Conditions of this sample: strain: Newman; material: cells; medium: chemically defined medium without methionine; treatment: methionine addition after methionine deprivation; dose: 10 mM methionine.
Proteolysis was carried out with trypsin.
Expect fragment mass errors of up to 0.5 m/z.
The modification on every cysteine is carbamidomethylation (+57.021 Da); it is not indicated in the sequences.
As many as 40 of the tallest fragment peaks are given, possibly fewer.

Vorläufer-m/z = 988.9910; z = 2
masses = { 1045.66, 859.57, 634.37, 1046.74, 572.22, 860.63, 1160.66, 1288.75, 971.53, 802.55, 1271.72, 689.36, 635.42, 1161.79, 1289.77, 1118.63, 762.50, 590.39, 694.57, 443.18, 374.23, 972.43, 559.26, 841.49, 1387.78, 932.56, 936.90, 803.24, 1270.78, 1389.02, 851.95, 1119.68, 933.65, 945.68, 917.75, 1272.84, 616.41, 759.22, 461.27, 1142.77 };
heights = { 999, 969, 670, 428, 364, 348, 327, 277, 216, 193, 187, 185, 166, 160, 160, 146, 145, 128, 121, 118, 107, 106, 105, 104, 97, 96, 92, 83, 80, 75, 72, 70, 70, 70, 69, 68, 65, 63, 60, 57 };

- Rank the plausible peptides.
  [Gln->pyro-Glu]-QYVSEVQDWPKPGVSFK
Est. probability: 99%

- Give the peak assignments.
  y6 634.37, y7 762.50, y8 859.57, y9 1045.66, y10 1160.66, y11 1288.75, y12 1387.78, y12^2+ 694.57, y13^2+ 759.22, y14^2+ 802.55, y15^2+ 851.95, b3 374.23, b4 461.27, b5 590.39, b6 689.36, b8 932.56, b9 1118.63, y6-H2O 616.41, y8-H2O 841.49, y10-H2O 1142.77, y11-H2O 1270.78, y11-NH3 1271.72, b4-H2O 443.18, b5-H2O 572.22, y6 isotope 635.42, y8 isotope 860.63, y9 isotope 1046.74, b9 isotope 1119.68, y10 isotope 1161.79, y11-NH3 isotope 1272.84, y11 isotope 1289.77

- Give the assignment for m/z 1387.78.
  At m/z 1387.78: y12, corresponding to the last 12 residues (VQDWPKPGVSFK), charge 1+.

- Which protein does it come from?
  Adenine phosphoribosyltransferase (apt, A6QHH7), residues 5 to 21.

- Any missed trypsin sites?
  Zero missed sites.

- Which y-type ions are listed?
  y6, y7, y8, y9, y10, y11, y12, y13, y14 and y15.